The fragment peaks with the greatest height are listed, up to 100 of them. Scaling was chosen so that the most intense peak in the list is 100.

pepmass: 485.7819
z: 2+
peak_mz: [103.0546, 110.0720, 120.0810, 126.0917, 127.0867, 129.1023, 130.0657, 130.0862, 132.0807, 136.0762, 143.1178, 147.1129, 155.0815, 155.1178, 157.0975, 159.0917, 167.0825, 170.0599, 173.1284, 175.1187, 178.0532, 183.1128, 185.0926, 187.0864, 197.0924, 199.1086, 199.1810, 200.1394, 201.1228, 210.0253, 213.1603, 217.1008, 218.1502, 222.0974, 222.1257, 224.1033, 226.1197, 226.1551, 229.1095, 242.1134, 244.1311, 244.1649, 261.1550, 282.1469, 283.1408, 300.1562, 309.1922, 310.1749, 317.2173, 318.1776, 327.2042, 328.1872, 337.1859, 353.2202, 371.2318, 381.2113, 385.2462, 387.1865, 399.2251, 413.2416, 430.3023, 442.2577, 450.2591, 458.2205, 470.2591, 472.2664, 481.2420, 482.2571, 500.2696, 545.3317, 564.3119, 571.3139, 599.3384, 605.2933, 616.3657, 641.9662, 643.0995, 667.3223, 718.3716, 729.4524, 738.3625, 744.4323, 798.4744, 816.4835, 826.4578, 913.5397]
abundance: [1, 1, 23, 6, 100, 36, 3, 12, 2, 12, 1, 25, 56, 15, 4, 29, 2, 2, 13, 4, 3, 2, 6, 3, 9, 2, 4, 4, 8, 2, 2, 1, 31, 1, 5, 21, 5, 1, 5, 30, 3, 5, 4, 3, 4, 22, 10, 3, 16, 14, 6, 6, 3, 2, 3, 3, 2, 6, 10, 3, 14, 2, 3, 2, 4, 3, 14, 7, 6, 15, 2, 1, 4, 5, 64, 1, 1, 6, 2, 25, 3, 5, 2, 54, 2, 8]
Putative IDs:
1. GPSLADLVAK (confident)
Modifications: none | Formula: C43H75N11O14 | Calculated mass: 969.5495 Da | Precursor error: -0.3 ppm | Explained intensity: 67% | Bonds covered: 9 of 9 | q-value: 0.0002 | Measured neutral mass: 969.549 Da
What each peak is:
127.0867	a_2
129.1023	y_1-H2O
130.0862	y_1-NH3
147.1129	y_1
155.0815	b_2
157.0975	internal-PS-CO
167.0825	internal-PS-H2O
185.0926	internal-PS
200.1394	y_2-H2O
201.1228	y_2-NH3
213.1603	internal-LV
218.1502	y_2
224.1033	b_3-H2O
242.1134	b_3
300.1562	internal-LAD
317.2173	y_3
328.1872	internal-DLV
337.1859	b_4-H2O
387.1865	internal-SLAD
399.2251	internal-ADLV
413.2416	internal-LADL
430.3023	y_4
545.3317	y_5
599.3384	y_6-NH3
616.3657	y_6
729.4524	y_7
798.4744	y_8-H2O
816.4835	y_8
913.5397	y_9

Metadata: Enzyme: trypsin. Mass spectrometer: Orbitrap Fusion. Where isotope peaks gave a fragment's charge, it was converted to its singly charged m/z.